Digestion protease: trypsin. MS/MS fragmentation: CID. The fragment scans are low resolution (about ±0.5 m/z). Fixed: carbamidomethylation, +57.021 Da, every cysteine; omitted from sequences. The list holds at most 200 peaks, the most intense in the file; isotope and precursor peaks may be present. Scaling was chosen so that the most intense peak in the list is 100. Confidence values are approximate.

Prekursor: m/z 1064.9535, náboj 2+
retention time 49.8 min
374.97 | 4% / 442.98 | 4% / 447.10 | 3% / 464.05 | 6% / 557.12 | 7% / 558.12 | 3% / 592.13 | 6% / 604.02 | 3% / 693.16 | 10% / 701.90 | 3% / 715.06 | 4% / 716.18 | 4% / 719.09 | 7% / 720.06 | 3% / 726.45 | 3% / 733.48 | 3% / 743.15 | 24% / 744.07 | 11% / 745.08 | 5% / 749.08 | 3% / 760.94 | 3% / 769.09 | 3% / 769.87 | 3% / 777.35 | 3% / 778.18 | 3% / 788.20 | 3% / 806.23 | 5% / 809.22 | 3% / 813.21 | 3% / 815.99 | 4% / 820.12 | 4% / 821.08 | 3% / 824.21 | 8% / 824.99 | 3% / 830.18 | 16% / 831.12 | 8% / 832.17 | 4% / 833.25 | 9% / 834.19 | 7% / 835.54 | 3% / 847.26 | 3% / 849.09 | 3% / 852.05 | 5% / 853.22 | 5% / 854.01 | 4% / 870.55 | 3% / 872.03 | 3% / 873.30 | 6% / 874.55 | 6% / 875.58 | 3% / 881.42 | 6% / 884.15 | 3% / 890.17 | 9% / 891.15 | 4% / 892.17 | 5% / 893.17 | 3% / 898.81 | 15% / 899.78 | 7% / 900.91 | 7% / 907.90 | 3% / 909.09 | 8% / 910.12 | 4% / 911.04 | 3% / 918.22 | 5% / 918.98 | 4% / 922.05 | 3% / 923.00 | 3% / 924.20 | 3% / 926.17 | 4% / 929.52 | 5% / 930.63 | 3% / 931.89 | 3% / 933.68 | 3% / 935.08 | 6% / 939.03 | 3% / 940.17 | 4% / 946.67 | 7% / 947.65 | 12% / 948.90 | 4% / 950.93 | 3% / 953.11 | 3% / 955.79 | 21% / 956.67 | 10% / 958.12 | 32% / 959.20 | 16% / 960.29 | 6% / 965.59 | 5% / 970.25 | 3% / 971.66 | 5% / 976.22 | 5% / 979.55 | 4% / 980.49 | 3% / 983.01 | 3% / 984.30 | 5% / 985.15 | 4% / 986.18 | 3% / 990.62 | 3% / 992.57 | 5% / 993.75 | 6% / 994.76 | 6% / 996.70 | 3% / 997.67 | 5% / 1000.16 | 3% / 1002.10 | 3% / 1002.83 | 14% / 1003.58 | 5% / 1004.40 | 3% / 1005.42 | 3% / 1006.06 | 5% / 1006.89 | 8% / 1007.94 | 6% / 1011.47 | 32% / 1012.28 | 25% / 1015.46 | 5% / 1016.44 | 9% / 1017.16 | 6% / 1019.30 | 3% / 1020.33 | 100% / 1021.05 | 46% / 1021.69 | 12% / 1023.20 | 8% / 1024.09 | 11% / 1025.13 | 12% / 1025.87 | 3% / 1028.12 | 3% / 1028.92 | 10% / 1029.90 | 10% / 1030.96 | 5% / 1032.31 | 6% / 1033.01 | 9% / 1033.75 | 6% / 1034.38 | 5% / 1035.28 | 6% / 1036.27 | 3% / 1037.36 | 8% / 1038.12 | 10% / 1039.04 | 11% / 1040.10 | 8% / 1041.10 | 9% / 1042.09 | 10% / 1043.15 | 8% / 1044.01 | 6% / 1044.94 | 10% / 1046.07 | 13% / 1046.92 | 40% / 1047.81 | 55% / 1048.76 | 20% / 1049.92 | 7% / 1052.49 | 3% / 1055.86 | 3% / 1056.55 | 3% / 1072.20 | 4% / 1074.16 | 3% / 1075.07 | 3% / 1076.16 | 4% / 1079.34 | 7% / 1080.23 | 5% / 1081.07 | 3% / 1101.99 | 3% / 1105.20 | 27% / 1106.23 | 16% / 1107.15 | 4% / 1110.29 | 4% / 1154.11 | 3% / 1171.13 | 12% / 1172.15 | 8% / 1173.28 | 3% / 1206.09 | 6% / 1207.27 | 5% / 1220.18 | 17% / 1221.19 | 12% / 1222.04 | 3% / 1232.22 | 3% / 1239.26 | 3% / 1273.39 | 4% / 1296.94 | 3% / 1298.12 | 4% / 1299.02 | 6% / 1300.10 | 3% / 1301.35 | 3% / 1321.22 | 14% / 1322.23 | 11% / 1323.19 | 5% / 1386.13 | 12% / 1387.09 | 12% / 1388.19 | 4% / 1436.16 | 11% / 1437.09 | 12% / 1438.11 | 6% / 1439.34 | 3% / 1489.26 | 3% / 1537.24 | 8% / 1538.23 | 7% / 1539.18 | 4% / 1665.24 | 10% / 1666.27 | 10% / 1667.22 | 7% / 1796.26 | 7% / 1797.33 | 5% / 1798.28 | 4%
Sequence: RGSAANWSQFDTDTQMNEA
Estimated confidence: 0.99
Competing matches: none in contention
Mods: none; Elemental formula: C87H129N27O34S; Theoretical neutral mass: 2127.8916 Da; Precursor error: +0.4 ppm; Intensity explained: 33%; Backbone bonds with an ion: 13 of 18; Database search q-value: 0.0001; Order not shown by the fragments: R1-A5, T14-Q15
Marked peaks:
442.98: b5+
557.12: b6+
558.12: b6+ 13C
693.16: y6+
715.06: a7+
743.15: b7+
744.07: b7+ 13C
830.18: b8+
831.12: b8+ 13C
833.25: b15++
898.81: b16++
909.09: y8+
910.12: y8+ 13C
940.17: b9-H2O+
955.79: b17++
958.12: b9+
959.20: b9+ 13C
1006.06: y9-H2O+
1020.33: b18++
1024.09: y9+
1105.20: b10+
1106.23: b10+ 13C
1171.13: y10+
1172.15: y10+ 13C
1220.18: b11+
1221.19: b11+ 13C
1321.22: b12+
1322.23: b12+ 13C
1386.13: y12+
1387.09: y12+ 13C
1436.16: b13+
1437.09: b13+ 13C
1665.24: b15+
1666.27: b15+ 13C